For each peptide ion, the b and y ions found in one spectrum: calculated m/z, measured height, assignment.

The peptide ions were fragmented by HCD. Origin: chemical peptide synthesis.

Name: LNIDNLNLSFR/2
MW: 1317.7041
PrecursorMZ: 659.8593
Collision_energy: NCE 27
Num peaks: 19
175.119 50 y1
228.134 999 b2
322.187 90 y2
341.218 100 b3
409.219 290 y3
456.245 80 b4
522.303 150 y4
546.296 80 y9++
570.288 70 b5
603.317 50 y10++
636.346 490 y5
683.372 50 b6
749.430 190 y6
797.415 20 b7
863.473 320 y7
910.499 20 b8
978.500 729 y8
1091.584 470 y9
1205.627 60 y10

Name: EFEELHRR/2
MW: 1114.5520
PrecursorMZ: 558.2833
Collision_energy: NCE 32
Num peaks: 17
175.119 789 y1
277.118 210 b2
291.185 400 y4++
331.220 50 y2
355.706 559 y5++
406.161 90 b3
420.228 160 y6++
468.279 100 y3
471.227 40 b7++
493.762 999 y7++
535.203 80 b4
581.363 90 y4
648.288 20 b5
710.406 60 y5
785.346 60 b6
839.448 70 y6
941.448 300 b7

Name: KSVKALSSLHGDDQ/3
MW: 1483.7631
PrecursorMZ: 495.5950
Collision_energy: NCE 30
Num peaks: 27
147.076 330 y1
216.134 20 b2
257.671 20 b5++
262.103 120 y2
314.213 90 b6++
315.203 80 b3
429.683 10 y8++
434.152 30 y4
443.298 100 b4
514.335 70 b5
526.317 140 b10++
554.827 40 b11++
571.211 80 y5
585.791 70 y11++
612.341 180 b12++
627.419 40 b6
635.325 30 y12++
669.854 999 b13++
678.841 280 y13++
684.295 40 y6
714.451 10 b7
771.327 80 y7
801.483 20 b8
858.359 190 y8
914.567 60 b9
971.443 30 y9
1042.480 40 y10

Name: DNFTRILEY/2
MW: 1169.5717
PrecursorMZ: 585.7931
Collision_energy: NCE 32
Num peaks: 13
182.081 999 y1
230.077 579 b2
311.124 70 y2
317.651 80 b5++
377.146 60 b3
424.208 40 y3
634.294 440 b5
693.393 210 y5
747.378 490 b6
794.441 659 y6
860.462 729 b7
941.509 749 y7
989.505 829 b8